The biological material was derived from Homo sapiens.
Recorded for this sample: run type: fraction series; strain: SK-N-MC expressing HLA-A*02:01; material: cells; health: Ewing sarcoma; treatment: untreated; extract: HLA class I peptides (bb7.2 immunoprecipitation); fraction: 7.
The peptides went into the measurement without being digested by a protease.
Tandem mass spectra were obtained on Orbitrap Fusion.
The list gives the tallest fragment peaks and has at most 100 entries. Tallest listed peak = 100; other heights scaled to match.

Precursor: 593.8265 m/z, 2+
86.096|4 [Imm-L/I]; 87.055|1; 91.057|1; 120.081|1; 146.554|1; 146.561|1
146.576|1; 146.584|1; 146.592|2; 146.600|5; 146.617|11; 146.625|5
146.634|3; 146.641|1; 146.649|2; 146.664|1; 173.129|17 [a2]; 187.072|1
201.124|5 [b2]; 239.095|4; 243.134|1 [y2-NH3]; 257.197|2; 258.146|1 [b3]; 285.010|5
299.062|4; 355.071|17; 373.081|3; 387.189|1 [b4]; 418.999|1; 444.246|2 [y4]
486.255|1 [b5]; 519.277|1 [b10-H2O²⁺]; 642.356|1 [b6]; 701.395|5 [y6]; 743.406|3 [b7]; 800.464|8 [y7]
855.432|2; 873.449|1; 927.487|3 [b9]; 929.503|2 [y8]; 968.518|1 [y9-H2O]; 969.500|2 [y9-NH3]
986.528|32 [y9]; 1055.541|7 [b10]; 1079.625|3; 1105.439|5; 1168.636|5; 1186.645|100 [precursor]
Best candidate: SLGEVRTPSQL
ID confidence: 0.99
Mods: none | Molecular formula: C50H87N15O18 | Calculated mass: 1185.6354 Da | Intensity explained: 68% | Bonds covered: 8 of 10 | Source protein: Vacuolar protein sorting-associated protein 26B (VPS26B, Q4G0F5) | Position in protein: 319-329 | Organism: Homo sapiens